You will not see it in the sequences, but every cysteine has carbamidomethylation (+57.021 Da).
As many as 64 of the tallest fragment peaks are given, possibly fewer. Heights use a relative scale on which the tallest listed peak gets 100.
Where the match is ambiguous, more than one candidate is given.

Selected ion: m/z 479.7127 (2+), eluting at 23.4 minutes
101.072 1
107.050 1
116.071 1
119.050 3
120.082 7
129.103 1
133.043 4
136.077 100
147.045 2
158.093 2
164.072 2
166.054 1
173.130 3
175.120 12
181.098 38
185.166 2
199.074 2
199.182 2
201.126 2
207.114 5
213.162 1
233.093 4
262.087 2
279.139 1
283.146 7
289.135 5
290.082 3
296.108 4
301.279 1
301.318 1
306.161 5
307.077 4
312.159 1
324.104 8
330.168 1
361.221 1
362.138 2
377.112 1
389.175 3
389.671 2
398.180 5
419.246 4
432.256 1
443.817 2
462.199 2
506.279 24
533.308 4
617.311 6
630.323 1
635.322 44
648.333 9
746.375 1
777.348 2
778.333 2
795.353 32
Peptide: YCESIMR
Estimated probability: 99%
Mods: only the fixed ones; Chemical formula: C39H63N11O13S2; Precursor mass error: +6.3 ppm; Intensity explained: 71%; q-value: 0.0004; Taxon: Homo sapiens; Measured neutral mass: 957.411 Da
Fragment annotation: 133.043 = imm C(cam), 136.077 = imm Y, 158.093 = y1-NH3, 173.130 = internal SI-CO, 175.120 = y1, 201.126 = internal SI, 262.087 = internal CE-CO, 289.135 = y2-NH3, 290.082 = internal CE, 296.108 = a2, 306.161 = y2, 312.159 = internal ESI-H2O, 324.104 = b2, 330.168 = internal ESI, 377.112 = internal CES, 389.175 = y6-H2O++, 389.671 = y6-NH3++, 398.180 = y6++, 419.246 = y3, 506.279 = y4, 617.311 = y5-H2O, 635.322 = y5, 777.348 = y6-H2O, 778.333 = y6-NH3, 795.353 = y6

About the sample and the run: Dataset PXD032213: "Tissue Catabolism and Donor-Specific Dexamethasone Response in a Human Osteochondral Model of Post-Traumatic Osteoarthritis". The origin of the sample is Homo sapiens. Recorded for this sample: material: explant culture medium; clinical group: normal (Collins grade 0-1); treatment: mechanical injury + TNF-alpha/IL-6/sIL-6R; dose: 60% strain impact; 25 ng/mL TNF-alpha + 50 ng/mL IL-6 + 250 ng/mL sIL-6R; time: pooled medium days 3-21; medium: low-glucose phenol red-free DMEM. Digestion protease: trypsin. Instrument: Q Exactive HF-X, HCD.